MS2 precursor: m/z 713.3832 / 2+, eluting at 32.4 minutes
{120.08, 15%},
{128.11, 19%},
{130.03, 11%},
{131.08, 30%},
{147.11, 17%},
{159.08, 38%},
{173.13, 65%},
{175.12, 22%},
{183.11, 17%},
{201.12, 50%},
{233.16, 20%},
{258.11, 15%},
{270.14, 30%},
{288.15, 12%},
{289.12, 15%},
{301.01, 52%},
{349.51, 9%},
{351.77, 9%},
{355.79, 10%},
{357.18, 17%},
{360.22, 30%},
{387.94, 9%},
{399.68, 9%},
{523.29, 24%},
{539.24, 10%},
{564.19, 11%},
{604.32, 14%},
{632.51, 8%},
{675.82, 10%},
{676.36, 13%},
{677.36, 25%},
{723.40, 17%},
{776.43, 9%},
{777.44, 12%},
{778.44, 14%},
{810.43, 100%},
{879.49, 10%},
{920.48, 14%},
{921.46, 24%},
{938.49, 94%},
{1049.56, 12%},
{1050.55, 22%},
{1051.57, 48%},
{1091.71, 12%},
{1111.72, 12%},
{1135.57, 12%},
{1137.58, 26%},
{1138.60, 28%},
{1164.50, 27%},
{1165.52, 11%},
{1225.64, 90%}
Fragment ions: 147.11 -> y_1 | 360.22 -> y_3 | 523.29 -> y_4 | 723.40 -> y_5 | 810.43 -> y_6 | 938.49 -> y_7 | 1051.57 -> y_8 | 1138.60 -> y_9 | 1225.64 -> y_10 | 201.12 -> b_2 | 288.15 -> b_3 | 920.48 -> y_7-H2O | 921.46 -> y_7-NH3 | 604.32 -> y_10-H2O++ | 183.11 -> b_2-H2O | 270.14 -> b_3-H2O | 357.18 -> b_4-H2O | 173.13 -> a_2
Possible identities:
#1 VTSSLQSK(lac)YNVK	highly likely
Molecular formula: C62H104N16O22 | Monoisotopic mass: 1424.7511 Da | Bond coverage: 9 of 11 | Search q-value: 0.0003 | Measured neutral mass: 1424.752 Da | Order not fixed by the main ion series: V1-T2, N10-V11

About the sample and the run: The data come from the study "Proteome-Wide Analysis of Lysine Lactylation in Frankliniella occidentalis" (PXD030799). The biological material was derived from Frankliniella sp. BIOUG14947-G11. Sample details: material: whole insect; extract: anti-lactyllysine immunoaffinity enrichment. Peptides were generated by digestion with trypsin. Instrument: Q Exactive HF (fragmentation by HCD).